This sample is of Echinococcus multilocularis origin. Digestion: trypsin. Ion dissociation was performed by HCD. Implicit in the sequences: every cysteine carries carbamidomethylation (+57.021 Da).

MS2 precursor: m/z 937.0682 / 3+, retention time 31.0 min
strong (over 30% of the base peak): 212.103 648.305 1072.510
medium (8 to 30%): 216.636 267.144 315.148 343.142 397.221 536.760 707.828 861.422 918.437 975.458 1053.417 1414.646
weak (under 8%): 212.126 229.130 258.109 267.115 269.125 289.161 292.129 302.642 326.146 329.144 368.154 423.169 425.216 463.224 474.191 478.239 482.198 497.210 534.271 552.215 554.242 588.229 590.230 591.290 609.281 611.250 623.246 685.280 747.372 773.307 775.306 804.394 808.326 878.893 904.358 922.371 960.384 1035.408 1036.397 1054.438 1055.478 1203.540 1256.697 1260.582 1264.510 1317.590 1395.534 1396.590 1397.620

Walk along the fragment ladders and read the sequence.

The precursor m/z of 937.0682 at charge 3+ translates to a neutral mass of 2808.183 Da.

y series read C-terminus first; origin at water plus a proton (19.018):
y 289.161: +270.143 = maybe N + R; order not shown
y 463.224: +174.063 = a gap consistent with S + S
y 534.271: +71.047 = A
y 591.290: +57.019 = G
y 648.305: +57.015 = G
y 747.372: +99.067 = V
y 804.394: +57.022 = G
y 861.422: +57.028 = G
y 918.437: +57.015 = G
y 975.458: +57.021 = G
y 1072.510: +97.052 = P
y 1203.540: +131.030 = M
y 1317.590: +114.050 = a gap consistent with N, or G + G
y 1414.646: +97.056 = P
Subtract the last y ion from the whole peptide (MH+): 1394.54 = unidentified residues

b ladder, read from the N-terminal end, beginning with a proton (1.007):
b 423.169: +422.162 = unidentified residues
b 552.215: +129.046 = E
b 623.246: +71.031 = A
b 808.326: +185.080 = maybe A + N, or G + Q; order not shown
b 922.371: +114.045 = a gap consistent with N, or G + G
b 1053.417: +131.046 = M
b 1264.510: +211.093 = maybe N + P; order not shown
b 1395.534: +131.024 = M

These steps get as far as (422.162 Da)EA(185.080 Da)(114.045 Da)M(211.093 Da)MP(114.050 Da)MPGGGGVGGA(174.063 Da)(270.143 Da), leaving the gaps open.

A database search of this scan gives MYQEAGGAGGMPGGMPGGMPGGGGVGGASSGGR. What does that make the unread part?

The gap of 422.162 is MYQ, calculated 422.162.
The gap of 185.080 is GGA, calculated 185.080.
The gap of 114.045 is GG, calculated 114.043.
The gap of 211.093 is PGG, calculated 211.096.
The gap of 114.050 is GG, calculated 114.043.
The gap of 174.063 is SS, calculated 174.064.
The gap of 270.143 is GGR, calculated 270.144.
Total: 2808.184 Da calculated, 2808.183 Da from the precursor.

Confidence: very strong, 99%
Peaks accounted for: 212.103 (internal PGG) | 258.109 (internal QE) | 267.115 (a2) | 269.125 (internal PGGG) | 289.161 (y3) | 292.129 (internal YQ) | 326.146 (internal PGGGG) | 329.144 (internal QEA) | 343.142 (internal GGMP) | 423.169 (b3) | 425.216 (internal PGGGGV) | 463.224 (y5) | 534.271 (y6) | 536.760 (y14^2) | 552.215 (b4) | 591.290 (y7) | 623.246 (b5) | 648.305 (y8) | 707.828 (y18^2) | 747.372 (y9) | 804.394 (y10) | 808.326 (b8) | 861.422 (y11) | 878.893 (y22^2) | 904.358 (b10-H2O) | 918.437 (y12) | 922.371 (b10) | 975.458 (y13) | 1035.408 (b11-H2O) | 1036.397 (b11-NH3) | 1053.417 (b11) | 1055.478 (y14-NH3) | 1072.510 (y14) | 1203.540 (y15) | 1260.582 (y16) | 1264.510 (b14) | 1317.590 (y17) | 1395.534 (b15) | 1397.620 (y18-NH3) | 1414.646 (y18)